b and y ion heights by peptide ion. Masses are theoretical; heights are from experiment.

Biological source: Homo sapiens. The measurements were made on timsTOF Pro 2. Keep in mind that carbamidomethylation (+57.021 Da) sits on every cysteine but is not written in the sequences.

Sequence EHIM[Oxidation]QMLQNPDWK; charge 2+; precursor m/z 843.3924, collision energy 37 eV
267.11:91% = b2;
380.19:68% = b3;
527.23:47% = b4;
545.27:61% = y4;
655.29:67% = b5;
659.31:71% = y5;
899.41:28% = b7;
900.46:100% = y7;
1141.51:13% = b9;
1159.56:61% = y9;
1306.59:14% = y10;
1353.59:33% = b11

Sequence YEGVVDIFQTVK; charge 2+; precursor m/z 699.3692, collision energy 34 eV
293.11:42% = b2;
347.23:45% = y3;
350.13:77% = b3;
449.20:61% = b4;
475.29:31% = y4;
548.27:75% = b5;
622.36:100% = y5;
663.30:13% = b6;
735.44:28% = y6;
776.38:42% = b7;
850.47:56% = y7;
923.45:20% = b8;
949.54:90% = y8;
1048.60:28% = y9;
1051.51:13% = b9;
1105.63:63% = y10;
1152.56:12% = b10;
1234.67:35% = y11;
1251.63:6% = b11

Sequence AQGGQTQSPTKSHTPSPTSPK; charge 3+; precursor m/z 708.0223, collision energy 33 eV
200.10:48% = b2;
331.20:74% = y3;
654.82:65% = b13(2+);
705.34:76% = b14(2+);
713.38:60% = y7;
790.41:66% = y15(2+);
814.43:41% = y8;
840.93:85% = y16(2+);
904.96:100% = y17(2+);
933.47:36% = y18(2+);
961.98:86% = y19(2+)

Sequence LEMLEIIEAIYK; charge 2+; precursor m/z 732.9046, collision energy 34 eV
243.13:96% = b2;
310.18:47% = y2;
374.17:100% = b3;
423.26:56% = y3;
487.26:88% = b4;
494.30:17% = y4;
616.30:47% = b5;
623.34:44% = y5;
729.39:19% = b6;
736.42:50% = y6;
842.47:43% = b7;
849.51:81% = y7;
978.55:74% = y8;
1042.55:51% = b9;
1091.63:19% = y9;
1222.68:47% = y10;
1351.72:9% = y11

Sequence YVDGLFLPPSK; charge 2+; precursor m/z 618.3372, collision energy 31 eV
331.20:34% = y3;
378.17:23% = b3;
428.25:100% = y4;
548.27:12% = b5;
688.40:10% = y6;
695.34:15% = b6;
801.49:26% = y7;
858.51:14% = y8;
905.48:26% = b8;
973.54:27% = y9;
1072.60:22% = y10;
1089.56:16% = b10

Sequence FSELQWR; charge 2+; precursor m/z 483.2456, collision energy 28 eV
361.20:7% = y2;
364.15:25% = b3;
489.26:29% = y3;
602.34:44% = y4;
731.38:46% = y5;
818.42:100% = y6

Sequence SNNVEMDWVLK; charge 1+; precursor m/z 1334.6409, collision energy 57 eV
415.19:100% = b4;
545.34:100% = y4;
675.28:98% = b6;
790.30:15% = b7;
791.41:91% = y6;
920.45:36% = y7;
976.38:95% = b8;
1019.52:74% = y8;
1075.45:73% = b9;
1188.54:15% = b10